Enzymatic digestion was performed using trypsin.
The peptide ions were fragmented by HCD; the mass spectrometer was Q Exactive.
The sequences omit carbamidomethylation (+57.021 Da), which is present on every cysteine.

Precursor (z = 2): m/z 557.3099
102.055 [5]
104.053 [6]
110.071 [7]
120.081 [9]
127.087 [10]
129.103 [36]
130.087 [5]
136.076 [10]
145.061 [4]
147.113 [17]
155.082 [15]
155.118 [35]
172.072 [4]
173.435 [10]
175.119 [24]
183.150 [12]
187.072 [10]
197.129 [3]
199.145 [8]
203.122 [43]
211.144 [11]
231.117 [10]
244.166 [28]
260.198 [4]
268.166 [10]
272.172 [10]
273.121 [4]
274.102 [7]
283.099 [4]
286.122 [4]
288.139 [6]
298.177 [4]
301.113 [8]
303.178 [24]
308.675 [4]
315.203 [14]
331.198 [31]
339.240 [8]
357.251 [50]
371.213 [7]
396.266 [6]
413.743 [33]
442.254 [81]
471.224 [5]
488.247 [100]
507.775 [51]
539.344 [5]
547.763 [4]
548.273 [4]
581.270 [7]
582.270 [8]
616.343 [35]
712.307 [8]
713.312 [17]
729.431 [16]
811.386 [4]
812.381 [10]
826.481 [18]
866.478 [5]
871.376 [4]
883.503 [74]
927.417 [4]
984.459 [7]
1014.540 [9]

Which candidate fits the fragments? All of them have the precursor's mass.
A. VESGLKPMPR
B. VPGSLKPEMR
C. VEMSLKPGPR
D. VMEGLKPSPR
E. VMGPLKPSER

Option E: VMGPLKPSER.

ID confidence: confident, 99%
Marked peaks:
102.055 → immonium E
104.053 → immonium M
127.087 → internal-GP-28
155.082 → internal-GP
175.119 → y(1)
183.150 → internal-PL-28
203.122 → a(2)
211.144 → internal-PL
231.117 → b(2)
268.166 → internal-GPL
286.122 → internal-MGP
288.139 → b(3)
308.675 → y(5)^2
339.240 → internal-PLK
413.743 → y(7)^2
442.254 → y(8)^2
471.224 → y(4)-17
488.247 → y(4)
507.775 → y(9)^2
616.343 → y(5)
729.431 → y(6)
826.481 → y(7)
866.478 → y(8)-17
883.503 → y(8)
1014.540 → y(9)